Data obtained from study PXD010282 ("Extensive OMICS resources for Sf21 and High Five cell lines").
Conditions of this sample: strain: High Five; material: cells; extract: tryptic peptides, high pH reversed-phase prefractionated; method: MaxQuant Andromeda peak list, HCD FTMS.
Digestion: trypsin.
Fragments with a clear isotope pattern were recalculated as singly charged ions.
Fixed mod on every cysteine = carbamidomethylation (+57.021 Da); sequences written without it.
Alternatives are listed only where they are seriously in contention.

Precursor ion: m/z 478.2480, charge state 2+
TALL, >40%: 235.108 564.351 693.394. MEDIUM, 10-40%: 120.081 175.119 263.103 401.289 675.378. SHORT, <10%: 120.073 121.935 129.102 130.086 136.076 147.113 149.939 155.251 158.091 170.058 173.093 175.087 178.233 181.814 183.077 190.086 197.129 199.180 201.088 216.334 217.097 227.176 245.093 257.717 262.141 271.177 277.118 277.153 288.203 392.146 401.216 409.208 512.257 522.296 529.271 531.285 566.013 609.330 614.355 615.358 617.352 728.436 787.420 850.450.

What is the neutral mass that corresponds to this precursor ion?
Mass (neutral) 954.481 Da, computed as (m/z − 1.00728) × 2.

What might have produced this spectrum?
DFEYLIR
Chance of being right: 0.99

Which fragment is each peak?
y1 175.119 | y2 288.203 | y3 401.289 | y4 564.351 | y5 693.394 | b2 263.103 | b3 392.146 | y1-NH3 158.091 | y2-NH3 271.177 | y5-H2O 675.378 | b2-H2O 245.093 | a2 235.108 | internal LI-CO 199.180 | internal LI 227.176 | internal FE 277.118 | internal YL 277.153 | F immonium 120.081 | Y immonium 136.076

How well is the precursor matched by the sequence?
That is an error of +0.4 ppm, since the calculated m/z is 478.2478.

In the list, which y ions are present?
y1, y2, y3, y4 and y5.

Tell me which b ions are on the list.
b2 and b3.

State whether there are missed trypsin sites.
No site was missed.